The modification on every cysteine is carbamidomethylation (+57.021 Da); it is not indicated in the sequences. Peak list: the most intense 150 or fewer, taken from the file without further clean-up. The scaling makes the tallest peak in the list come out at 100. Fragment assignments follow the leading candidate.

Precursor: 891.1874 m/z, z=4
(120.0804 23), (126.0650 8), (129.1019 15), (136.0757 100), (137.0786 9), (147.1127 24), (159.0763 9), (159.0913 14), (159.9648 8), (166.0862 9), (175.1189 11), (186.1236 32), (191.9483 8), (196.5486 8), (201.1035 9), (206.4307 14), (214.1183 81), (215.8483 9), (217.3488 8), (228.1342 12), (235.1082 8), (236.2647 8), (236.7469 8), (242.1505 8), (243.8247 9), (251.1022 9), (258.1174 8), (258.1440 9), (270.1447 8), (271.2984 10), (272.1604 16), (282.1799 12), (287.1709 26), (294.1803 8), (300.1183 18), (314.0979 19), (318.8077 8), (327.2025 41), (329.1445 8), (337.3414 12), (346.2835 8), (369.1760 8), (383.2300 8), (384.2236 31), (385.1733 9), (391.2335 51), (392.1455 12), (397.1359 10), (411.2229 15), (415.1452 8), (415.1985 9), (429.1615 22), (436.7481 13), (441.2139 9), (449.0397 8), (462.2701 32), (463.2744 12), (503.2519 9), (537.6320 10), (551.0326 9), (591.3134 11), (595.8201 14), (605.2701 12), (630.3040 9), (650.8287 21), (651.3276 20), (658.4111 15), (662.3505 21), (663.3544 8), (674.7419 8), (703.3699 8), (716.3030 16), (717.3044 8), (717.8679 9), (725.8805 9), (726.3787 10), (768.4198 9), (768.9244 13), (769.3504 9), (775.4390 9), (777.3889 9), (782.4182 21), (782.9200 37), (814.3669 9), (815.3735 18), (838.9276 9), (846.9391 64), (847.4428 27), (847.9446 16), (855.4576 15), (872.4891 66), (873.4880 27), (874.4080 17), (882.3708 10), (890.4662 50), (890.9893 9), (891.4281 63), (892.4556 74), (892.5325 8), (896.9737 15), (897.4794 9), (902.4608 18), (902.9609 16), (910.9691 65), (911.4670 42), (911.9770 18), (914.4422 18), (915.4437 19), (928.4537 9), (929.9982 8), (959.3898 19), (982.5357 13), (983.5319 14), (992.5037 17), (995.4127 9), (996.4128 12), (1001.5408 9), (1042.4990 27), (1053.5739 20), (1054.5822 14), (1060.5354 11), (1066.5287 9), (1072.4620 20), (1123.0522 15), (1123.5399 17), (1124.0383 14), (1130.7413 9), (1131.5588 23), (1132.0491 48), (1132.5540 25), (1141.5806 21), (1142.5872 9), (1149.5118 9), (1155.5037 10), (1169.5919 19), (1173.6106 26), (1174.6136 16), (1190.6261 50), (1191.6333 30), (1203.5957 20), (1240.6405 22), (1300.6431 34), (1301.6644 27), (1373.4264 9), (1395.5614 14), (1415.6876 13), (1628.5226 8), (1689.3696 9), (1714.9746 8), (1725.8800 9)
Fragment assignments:
120.08: F immonium
129.10: y1-H2O
136.08: Y immonium
137.08: Y immonium isotope
147.11: y1
282.18: internal PIA
294.18: y2
300.12: internal DPS
329.14: internal EQA
369.18: internal AEAP
384.22: internal QALA
391.23: y3
411.22: internal EPIA
415.15: internal DPSD
429.16: internal PSDE
436.75: y8 2+
462.27: y4
463.27: y4 isotope
503.25: internal PYLE
591.31: y5
595.82: b10 2+
650.83: y12 2+
651.33: y12 2+ isotope
662.35: y6
663.35: y6 isotope
725.88: b12 2+
726.38: b12 2+ isotope
775.44: y7
782.42: b13 2+
782.92: b13 2+ isotope
846.94: b14 2+
847.44: b14 2+ isotope
847.94: b14 2+ 2nd isotope
855.46: y8-NH3
872.49: y8
873.49: y8 isotope
902.46: b15-NH3 2+
902.96: b15-NH3 2+ isotope
910.97: b15 2+
911.47: b15 2+ isotope
911.98: b15 2+ 2nd isotope
982.54: b8
983.53: y9-H2O
992.50: b16 2+
1001.54: y9
1053.57: b9
1054.58: b9 isotope
1123.05: b18-NH3 2+
1131.56: b18 2+
1173.61: b10-NH3
1174.61: b10-NH3 isotope
1190.63: b10
1191.63: b10 isotope
1203.60: y11
1300.64: y12
1415.69: y13
Ranking: {"[Carbamyl]-RIEVEQALAHPYLEQYYDPSDEPIAEAPFK": "99%"}
Theoretical neutral mass: 3560.7100 Da
Precursor mass error: +2.9 ppm
Intensity explained: 48%
Protein's organism: Homo sapiens
Observed mass: 3560.720 Da

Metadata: Biological source: Homo sapiens. Conditions of this sample: clinical group: histologically normal; time: adult; material: monocytes; extract: basic reversed-phase peptide fractionation; method: basic reversed-phase fractionation, LTQ Orbitrap Elite; fraction: 10. The digest was prepared with trypsin. Fragmentation was done with HCD.